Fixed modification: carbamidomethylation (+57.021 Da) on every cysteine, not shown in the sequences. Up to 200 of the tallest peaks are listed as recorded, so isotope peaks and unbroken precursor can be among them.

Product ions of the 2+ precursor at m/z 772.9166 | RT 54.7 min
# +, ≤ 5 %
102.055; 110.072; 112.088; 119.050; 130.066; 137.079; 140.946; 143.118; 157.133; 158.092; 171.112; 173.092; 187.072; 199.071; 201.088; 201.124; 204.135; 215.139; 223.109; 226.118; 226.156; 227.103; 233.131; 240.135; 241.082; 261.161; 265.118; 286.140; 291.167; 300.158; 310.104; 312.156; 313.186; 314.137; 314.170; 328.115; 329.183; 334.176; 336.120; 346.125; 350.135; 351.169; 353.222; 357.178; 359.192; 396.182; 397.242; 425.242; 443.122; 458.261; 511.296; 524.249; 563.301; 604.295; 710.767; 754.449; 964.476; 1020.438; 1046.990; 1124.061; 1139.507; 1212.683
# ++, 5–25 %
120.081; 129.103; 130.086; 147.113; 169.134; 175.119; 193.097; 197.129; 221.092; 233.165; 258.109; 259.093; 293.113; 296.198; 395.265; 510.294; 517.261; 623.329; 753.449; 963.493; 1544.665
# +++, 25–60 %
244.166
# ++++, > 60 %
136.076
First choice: IGYEESLPVVVDPK
ID confidence: confident
Molecular formula: C71H113N15O23 | Monoisotopic mass: 1543.8134 Da | Share of listed intensity explained: 52% | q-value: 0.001 | Neutral mass: 1543.819 Da | Stretches of unproven order: I1-G2, E4-L7, P8-V10
Ions assigned: [(102.055, "immonium E"), (129.103, "y1-H2O"), (130.086, "y1-NH3"), (136.076, "immonium Y"), (137.079, "immonium Y 13C"), (143.118, "a2"), (147.113, "y1"), (171.112, "b2"), (226.156, "y2-H2O"), (244.166, "y2"), (296.198, "int(PVV)"), (312.156, "int(VDP)"), (314.170, "int(VVD)"), (328.115, "int(EES-H2O)"), (334.176, "b3"), (346.125, "int(EES)"), (350.135, "int(GYE)"), (359.192, "y3"), (395.265, "int(PVVV)"), (397.242, "int(SLPV)"), (458.261, "y4"), (510.294, "int(PVVVD)"), (511.296, "int(PVVVD) 13C"), (753.449, "y7"), (754.449, "y7 13C")]
Likely also present: AEGVLLPYVSPESGK [z=2] - b2 201.088, y2 204.135, b3 258.109, y3 291.167, b4 357.178, y5 517.261, y6 604.295

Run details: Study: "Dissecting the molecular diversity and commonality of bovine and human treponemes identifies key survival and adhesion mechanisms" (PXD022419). Conditions of this sample: material: cell pellet. The proteins were cleaved with trypsin. For these measurements the instrument was Q Exactive.